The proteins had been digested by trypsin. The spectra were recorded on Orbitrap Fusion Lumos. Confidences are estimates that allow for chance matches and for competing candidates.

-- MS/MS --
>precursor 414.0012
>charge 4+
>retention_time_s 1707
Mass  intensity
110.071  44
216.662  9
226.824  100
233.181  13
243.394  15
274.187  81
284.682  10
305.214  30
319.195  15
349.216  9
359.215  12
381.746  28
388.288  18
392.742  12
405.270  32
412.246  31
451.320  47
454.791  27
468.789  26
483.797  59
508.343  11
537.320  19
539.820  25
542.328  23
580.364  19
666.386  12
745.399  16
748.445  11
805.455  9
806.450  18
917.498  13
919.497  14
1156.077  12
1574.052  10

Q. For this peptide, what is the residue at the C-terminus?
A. K (lysine).

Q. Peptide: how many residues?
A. Length: 8 residues.

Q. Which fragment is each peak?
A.
451.320,y1
110.071,H immonium
412.246,b4++
305.214,cleaved tag
468.789,b5++
537.320,b6++
580.364,y2
359.215,y3++

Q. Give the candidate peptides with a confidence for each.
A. (+304.21)-QRPHLHEK(+304.21)
How sure: 99%